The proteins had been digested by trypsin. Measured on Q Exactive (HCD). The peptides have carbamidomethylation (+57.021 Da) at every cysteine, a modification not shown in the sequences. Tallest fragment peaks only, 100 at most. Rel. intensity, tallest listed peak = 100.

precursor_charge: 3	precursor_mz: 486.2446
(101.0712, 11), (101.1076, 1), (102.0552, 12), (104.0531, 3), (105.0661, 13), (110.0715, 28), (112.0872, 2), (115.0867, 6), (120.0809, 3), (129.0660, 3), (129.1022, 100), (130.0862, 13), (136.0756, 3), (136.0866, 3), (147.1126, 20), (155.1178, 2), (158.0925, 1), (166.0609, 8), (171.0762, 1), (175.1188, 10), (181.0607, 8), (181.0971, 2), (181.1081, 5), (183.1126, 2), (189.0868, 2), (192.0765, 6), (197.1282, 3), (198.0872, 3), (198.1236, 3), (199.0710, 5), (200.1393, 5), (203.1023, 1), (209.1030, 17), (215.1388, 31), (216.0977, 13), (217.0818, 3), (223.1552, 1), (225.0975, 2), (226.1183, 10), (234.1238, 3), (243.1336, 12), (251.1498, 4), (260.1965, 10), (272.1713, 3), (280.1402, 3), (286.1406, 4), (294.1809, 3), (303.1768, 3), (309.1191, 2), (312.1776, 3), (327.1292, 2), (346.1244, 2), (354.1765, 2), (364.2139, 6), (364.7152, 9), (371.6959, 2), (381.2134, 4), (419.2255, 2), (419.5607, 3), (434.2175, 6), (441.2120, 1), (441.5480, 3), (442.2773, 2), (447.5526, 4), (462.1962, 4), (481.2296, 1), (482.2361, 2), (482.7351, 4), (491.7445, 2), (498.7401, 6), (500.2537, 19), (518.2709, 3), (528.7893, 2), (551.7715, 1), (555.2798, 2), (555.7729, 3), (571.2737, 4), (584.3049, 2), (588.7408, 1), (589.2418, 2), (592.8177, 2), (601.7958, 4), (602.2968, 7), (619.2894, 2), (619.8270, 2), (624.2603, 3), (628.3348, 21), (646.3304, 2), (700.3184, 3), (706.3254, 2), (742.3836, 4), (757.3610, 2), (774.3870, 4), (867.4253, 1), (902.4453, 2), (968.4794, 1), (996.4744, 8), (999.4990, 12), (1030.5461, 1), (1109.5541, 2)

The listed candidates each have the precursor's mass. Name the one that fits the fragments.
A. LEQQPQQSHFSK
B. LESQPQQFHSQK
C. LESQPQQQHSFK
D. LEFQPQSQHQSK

Selected: C, LESQPQQQHSFK.

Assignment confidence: 99%
Assignments: immonium Q = 101.0712, immonium K = 101.1076, immonium E = 102.0552, immonium H = 110.0715, immonium F = 120.0809, y(1)-18 = 129.1022, y(1)-17 = 130.0862, y(1) = 147.1126, a(2) = 215.1388, b(2) = 243.1336, y(2) = 294.1809, int. QPQ = 354.1765, y(3) = 381.2134, int. SQPQ = 441.2120, int. QPQQ = 482.2361, y(8)-17^2+ = 491.7445, y(8)^2+ = 500.2537, y(4) = 518.2709, b(5) = 555.2798, y(9)-17^2+ = 555.7729, int. PQQQH = 619.2894, y(5) = 646.3304, int. PQQQHS = 706.3254, y(6)-17 = 757.3610, y(6) = 774.3870, y(7) = 902.4453, y(8) = 999.4990, y(9)-18 = 1109.5541
Looks chimeric with: AHASEEMEHMQR, charge 3, m/z 485.87; its peaks: y(1) = 175.1188, b(2) = 209.1030, b(3) = 280.1402, y(2) = 303.1768, y(3) = 434.2175, y(4) = 571.2737, y(5) = 700.3184